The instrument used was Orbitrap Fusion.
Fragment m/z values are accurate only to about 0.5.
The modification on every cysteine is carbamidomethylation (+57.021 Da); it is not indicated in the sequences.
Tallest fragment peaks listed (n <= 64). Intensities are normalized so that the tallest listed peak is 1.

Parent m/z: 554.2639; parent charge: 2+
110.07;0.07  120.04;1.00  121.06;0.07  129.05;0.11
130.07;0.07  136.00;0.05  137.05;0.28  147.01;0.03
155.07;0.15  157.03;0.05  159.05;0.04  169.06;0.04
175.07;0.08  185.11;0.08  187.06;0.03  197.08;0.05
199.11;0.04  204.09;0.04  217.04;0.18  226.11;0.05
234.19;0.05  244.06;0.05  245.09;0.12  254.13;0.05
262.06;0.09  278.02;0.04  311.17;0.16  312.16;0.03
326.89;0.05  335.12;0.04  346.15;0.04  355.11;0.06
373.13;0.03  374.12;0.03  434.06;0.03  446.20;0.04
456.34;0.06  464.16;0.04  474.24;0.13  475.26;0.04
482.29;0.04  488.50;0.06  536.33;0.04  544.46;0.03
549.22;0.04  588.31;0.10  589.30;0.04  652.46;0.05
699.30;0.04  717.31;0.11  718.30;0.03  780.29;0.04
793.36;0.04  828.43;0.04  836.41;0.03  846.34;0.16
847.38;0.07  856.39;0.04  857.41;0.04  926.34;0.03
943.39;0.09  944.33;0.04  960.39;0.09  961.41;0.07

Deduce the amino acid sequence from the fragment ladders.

The 2+ precursor ion, m/z 554.2639, has neutral mass 1106.513 Da.

The y ladder begins at 19.018 (water plus a proton) and is read from the C-terminus:
y? 155.07: +136.05 = residues left unassigned
y? 254.13: +99.06 = V
y? 311.17: +57.04 = G
y? 474.24: +163.07 = Y
y? 588.31: +114.07 = N
y? 717.31: +129.00 = E
y? 846.34: +129.03 = E
y? 960.39: +114.05 = N
Going from the last y ion to the whole peptide (MH+): 147.13 = F

Together the steps give FNEENYGV{136.05}, with each open stretch written as its mass.

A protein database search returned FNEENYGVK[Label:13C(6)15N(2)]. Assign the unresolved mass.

K[Label:13C(6)15N(2)] weighs 136.109, for the gap of 136.05.
The peptide's calculated mass is 1106.512 Da.

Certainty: very high, 99%
Interpreted peaks: y1 at 155.07 | y2 at 254.13 | y3 at 311.17 | y4 at 474.24 | y5 at 588.31 | y6 at 717.31 | y7 at 846.34 | y8 at 960.39 | b2 at 262.06 | y1-H2O at 137.05 | y6-H2O at 699.30 | y7-H2O at 828.43 | y8-NH3 at 943.39 | b2-H2O at 244.06 | b2-NH3 at 245.09 | b3-H2O at 373.13 | b6-NH3 at 780.29 | imm Y at 136.00 | y4 M+1 at 475.26 | y5 M+1 at 589.30 | y6 M+1 at 718.30 | y7 M+1 at 847.38 | y8-NH3 M+1 at 944.33 | y8 M+1 at 961.41